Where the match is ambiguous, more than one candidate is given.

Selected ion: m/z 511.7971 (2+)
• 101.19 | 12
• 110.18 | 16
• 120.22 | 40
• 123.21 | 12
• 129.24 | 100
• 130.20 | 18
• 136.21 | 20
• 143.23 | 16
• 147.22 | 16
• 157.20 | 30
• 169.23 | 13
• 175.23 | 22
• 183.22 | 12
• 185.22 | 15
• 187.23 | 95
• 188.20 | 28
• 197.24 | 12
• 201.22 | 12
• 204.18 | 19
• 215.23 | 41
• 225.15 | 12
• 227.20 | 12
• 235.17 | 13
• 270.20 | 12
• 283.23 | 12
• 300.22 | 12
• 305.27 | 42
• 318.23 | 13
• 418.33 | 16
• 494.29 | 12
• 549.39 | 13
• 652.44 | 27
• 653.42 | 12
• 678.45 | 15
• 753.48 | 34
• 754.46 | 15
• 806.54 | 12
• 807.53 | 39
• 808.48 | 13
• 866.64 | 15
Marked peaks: 147.22 y_1, 204.18 y_2, 305.27 y_3, 418.33 y_4, 283.23 y_5 2+, 652.44 y_6, 753.48 y_7, 866.64 y_8, 157.20 b_2, 270.20 b_3, 129.24 a_2, 120.22 immonium F, 653.42 y_6 13C, 754.46 y_7 13C
Peptide: GVLTSFLTGK
Assignment confidence: confident, 99%
Modified residues: none | Chemical formula: C47H79N11O14 | Precursor error: -1.1 ppm | Share of listed intensity explained: 43% | Cleavages seen: 8 of 9 | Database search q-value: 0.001 | From protein: Cyclin-dependent kinase 10 (LOC409462, A0A7M7R3N6) | Protein positions: 38-47 | Species: Apis mellifera

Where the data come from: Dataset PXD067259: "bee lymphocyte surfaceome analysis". Species: Apis mellifera. Recorded for this sample: material: hemocytes; extract: cell-surface tryptic shaving peptides. The proteins had been digested by trypsin. The instrument was Orbitrap Exploris 240, and the fragmentation method was HCD. MS2 resolution: low (0.5 m/z tolerance).